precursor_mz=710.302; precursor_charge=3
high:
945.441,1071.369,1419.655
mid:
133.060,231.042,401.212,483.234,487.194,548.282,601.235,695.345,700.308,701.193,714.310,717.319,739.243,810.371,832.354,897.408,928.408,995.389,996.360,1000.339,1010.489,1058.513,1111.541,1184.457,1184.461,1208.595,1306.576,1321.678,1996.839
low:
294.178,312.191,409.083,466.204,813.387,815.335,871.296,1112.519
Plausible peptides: {"C(gsh)EYLADAIIDSFHNVN": "strong"}
Chemical formula: C90H133N23O33S2
Bonds covered: 8 of 15
Interpreted peaks: 133.06: y1, 466.20: y4-NH3, 483.23: y4, 487.19: int DSFH, 700.31: y6-NH3, 701.19: b3, 717.32: y6, 815.34: y7-NH3, 832.35: y7, 928.41: y8-NH3, 945.44: y8, 1000.34: b6, 1058.51: y9, 1071.37: b7, 1111.54: y10-H2O, 1112.52: y10-NH3, 1184.46: b8, 1996.84: b15

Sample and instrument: Recorded for this sample: organism: Hordeum vulgare; strain: Golden Promise; material: embryo; extract: phosphopeptide enrichment (HAMMOC, titania). The proteins had been digested by trypsin. Spectrometer: TripleTOF 5600.